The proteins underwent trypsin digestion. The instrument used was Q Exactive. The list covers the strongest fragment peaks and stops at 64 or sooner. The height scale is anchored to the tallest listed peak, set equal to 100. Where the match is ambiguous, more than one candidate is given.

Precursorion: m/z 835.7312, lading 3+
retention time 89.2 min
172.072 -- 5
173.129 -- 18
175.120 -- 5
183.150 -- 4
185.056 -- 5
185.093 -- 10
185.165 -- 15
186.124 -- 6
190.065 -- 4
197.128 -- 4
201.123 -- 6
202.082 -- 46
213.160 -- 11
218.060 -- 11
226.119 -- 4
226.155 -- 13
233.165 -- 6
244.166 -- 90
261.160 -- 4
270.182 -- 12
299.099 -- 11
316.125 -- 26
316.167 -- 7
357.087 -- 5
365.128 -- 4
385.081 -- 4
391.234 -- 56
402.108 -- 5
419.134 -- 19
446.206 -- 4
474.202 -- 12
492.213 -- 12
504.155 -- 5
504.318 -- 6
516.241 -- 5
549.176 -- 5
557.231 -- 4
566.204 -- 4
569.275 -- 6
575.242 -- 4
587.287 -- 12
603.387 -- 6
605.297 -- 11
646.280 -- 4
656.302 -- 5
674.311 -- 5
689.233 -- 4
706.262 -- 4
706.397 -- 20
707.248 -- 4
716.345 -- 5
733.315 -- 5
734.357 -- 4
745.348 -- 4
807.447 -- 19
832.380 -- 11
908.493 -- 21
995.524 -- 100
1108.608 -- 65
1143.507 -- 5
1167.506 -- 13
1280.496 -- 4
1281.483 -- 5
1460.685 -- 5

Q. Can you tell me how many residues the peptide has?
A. Residues: 25.

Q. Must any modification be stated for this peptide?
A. No reportable modification.

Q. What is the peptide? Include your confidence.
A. SNNCFSAGTTGSGNVISTTCVLFPK 99%

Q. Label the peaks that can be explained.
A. 995.524 y9 | 244.166 y2 | 1108.608 y10 | 391.234 y3 | 202.082 b2 | 316.125 b3 | 908.493 y8 | 706.397 y6 | 807.447 y7 | 419.134 b4 | 173.129 int. IS-CO | 185.165 int. VI-CO | 226.155 y2-H2O | 218.060 int. NC | 213.160 int. VI | 299.099 b3-NH3 | 316.167 int. CVL | 504.318 y4 | 201.123 int. IS | 603.387 y5 | 233.165 int. LF-CO | 402.108 b4-NH3 | 172.072 int. GN | 549.176 b5-NH3 | 1281.483 b14-NH3 | 185.056 b2-NH3 | 707.248 b7-NH3 | 261.160 int. LF | 566.204 b5 | 190.065 int. NC-CO | 1280.496 b14-H2O | 365.128 int. NCF | 706.262 b7-H2O

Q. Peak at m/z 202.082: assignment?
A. Assignment for m/z 202.082: b2, i.e. the first 2 residues (SN), charge 1+.